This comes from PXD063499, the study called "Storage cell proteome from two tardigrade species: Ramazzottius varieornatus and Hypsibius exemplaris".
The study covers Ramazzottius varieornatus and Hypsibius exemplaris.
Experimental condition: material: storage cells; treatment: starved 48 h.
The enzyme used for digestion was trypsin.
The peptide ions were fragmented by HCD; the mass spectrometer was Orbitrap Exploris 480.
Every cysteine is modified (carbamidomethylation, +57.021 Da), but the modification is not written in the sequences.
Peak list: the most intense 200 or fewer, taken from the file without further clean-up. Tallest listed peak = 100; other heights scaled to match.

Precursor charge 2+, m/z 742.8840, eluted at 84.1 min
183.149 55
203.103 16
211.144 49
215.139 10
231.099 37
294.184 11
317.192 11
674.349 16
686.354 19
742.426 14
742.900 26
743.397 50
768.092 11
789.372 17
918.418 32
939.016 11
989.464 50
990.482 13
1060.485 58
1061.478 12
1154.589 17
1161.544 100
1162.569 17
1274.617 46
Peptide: LPITAAEDLEDAAR (prob. 99%)
Modified residues: none
Theoretical neutral mass: 1483.7518 Da
Precursor mass error: +1.1 ppm
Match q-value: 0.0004
From protein: Succinate--CoA ligase [GDP-forming] subunit beta, mitochondrial (BV898_02913, A0A1W0X724)
Protein positions: 1496-1509
Species: Hypsibius exemplaris
Residues whose order the peaks leave open: L9-D11, A12-R14
Ions assigned: 183.149: a(2)+, 211.144: b(2)+, 215.139: internal-IT, 317.192: y(3)+, 674.349: y(6)+, 686.354: y(13)++, 789.372: y(7)+, 918.418: y(8)+, 989.464: y(9)+, 1060.485: y(10)+, 1161.544: y(11)+, 1274.617: y(12)+